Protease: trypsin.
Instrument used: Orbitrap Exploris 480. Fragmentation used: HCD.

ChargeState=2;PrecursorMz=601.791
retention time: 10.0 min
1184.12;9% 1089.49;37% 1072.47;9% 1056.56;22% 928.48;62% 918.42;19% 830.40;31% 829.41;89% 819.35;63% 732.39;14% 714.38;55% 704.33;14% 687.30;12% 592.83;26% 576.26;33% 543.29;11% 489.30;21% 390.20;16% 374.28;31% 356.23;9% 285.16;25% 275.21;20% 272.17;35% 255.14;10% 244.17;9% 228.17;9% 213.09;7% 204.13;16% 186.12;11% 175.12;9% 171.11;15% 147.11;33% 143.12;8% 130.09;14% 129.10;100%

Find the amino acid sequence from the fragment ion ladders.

Precursor record: m/z 601.791 | charge 2+ | neutral mass 1201.567 Da.

y series, read from the C-terminus, starting from water plus a proton (19.018):
y1 147.11: +128.09 = K
y2 204.13: +57.02 = G
y 390.20: +186.07 = a gap that could be W, or A + D, or E + G
y 576.26: +186.06 = a gap that could be W, or A + D, or E + G
y 704.33: +128.07 = Q
y 819.35: +115.02 = D
y 918.42: +99.07 = V
y 1089.49: +171.07 = a gap that could be G + N
Interval from the last y ion to the full peptide (MH+): 113.08 = L/I

From the N-terminus, the b series, with one proton (1.007) as its origin:
b2 171.11: +170.10 = a gap that could be A + V, or G + L/I
b3 285.16: +114.05 = N

Given the precursor mass, the b ion at 171.11 and the y ion at 1089.49 break bonds that are 57.02 apart: G

From these steps alone: LGNVDQ<186.06><186.07>GK. Read L as L or I.

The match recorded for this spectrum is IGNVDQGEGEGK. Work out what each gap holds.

186.06 Da is GE, whose residues add up to 186.064.
186.07 Da is GE, whose residues add up to 186.064.
Peptide mass: 1201.557 Da (calculated).

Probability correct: 0.99
Peak identities:
* 129.10 = y(1)-H2O
* 130.09 = y(1)-NH3
* 143.12 = a(2)
* 147.11 = y(1)
* 171.11 = b(2)
* 186.12 = y(2)-H2O
* 204.13 = y(2)
* 285.16 = b(3)
* 390.20 = y(4)
* 576.26 = y(6)
* 687.30 = y(7)-NH3
* 704.33 = y(7)
* 819.35 = y(8)
* 918.42 = y(9)
* 1072.47 = y(11)-NH3
* 1089.49 = y(11)